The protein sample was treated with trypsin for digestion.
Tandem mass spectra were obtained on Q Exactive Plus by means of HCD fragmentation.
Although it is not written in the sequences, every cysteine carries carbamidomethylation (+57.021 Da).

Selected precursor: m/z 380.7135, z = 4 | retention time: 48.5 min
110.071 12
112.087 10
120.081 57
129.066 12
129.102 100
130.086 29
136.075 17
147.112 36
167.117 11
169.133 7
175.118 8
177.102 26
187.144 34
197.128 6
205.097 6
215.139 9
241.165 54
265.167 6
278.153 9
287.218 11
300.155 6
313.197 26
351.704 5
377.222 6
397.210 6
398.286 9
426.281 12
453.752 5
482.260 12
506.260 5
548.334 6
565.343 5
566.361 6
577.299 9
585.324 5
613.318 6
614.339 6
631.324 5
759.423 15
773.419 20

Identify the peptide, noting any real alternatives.
1. GVRLMGFGHRVYK | very strong

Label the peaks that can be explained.
- 147.112: y1
- 565.343: y4
- 351.704: y5(2+)
- 759.423: y6
- 453.752: y7(2+)
- 482.260: y8(2+)
- 313.197: b3
- 426.281: b4
- 614.339: b6
- 130.086: y1-NH3
- 129.102: a2
- 398.286: a4
- 177.102: int(GF-CO)
- 205.097: int(GF)
- 110.071: imm H
- 112.087: imm R-NH3
- 120.081: imm F
- 136.075: imm Y

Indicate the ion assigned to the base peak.
At m/z 129.102: a2, corresponding to the first 2 residues (GV), charge 1+, minus CO.